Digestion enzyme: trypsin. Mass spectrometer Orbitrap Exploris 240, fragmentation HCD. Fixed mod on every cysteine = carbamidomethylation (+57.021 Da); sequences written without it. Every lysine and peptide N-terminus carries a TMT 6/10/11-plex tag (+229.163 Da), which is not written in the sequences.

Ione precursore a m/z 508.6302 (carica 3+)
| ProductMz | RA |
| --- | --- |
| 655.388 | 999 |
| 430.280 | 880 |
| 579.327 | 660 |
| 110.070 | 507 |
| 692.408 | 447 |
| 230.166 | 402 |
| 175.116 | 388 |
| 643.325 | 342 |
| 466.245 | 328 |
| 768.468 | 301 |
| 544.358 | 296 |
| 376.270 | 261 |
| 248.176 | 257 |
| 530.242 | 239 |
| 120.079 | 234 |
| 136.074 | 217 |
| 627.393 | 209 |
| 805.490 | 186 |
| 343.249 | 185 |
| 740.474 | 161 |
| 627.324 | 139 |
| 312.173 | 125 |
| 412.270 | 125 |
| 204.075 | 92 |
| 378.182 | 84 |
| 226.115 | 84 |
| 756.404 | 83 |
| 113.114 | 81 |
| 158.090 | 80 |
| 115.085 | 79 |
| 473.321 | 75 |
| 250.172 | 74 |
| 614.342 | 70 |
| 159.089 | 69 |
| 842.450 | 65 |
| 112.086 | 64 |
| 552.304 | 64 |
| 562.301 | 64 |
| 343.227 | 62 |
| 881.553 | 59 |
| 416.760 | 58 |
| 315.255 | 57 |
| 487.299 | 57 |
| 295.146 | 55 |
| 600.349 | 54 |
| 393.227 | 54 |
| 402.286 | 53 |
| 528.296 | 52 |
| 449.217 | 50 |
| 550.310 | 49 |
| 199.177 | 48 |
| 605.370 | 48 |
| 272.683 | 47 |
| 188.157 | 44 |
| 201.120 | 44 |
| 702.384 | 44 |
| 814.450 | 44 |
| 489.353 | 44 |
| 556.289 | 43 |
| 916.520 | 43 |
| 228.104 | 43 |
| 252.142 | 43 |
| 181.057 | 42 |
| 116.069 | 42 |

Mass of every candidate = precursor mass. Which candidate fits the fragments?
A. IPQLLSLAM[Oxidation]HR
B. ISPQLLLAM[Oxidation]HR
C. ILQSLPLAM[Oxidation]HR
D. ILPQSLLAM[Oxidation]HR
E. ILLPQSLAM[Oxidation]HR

B, peptide ISPQLLLAM[Oxidation]HR. A count of matched b and y ions gives 6 for A, 10 for B, 6 for C, 8 for D and 6 for E.

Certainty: 99%
Fragment annotation:
y(1)	175.116
y(2)	312.173
y(4)	530.242
y(5)	643.325
y(6)	756.404
b(1)	343.249
b(2)	430.280
b(4)	655.388
b(5)	768.468
b(6)	881.553
y(1)-NH3	158.090
y(2)-NH3	295.146
y(4)-CH4SO	466.245
y(5)-CH4SO	579.327
y(6)-CH4SO	692.408
y(7)-CH4SO	805.490
b(2)-H2O	412.270
a(1)	315.255
a(2)	402.286
a(4)	627.393
a(5)	740.474
parent-CH4SO³⁺	487.299
internal PQ	226.115
immonium H	110.070
immonium R-NH3	112.086
tag ion	230.166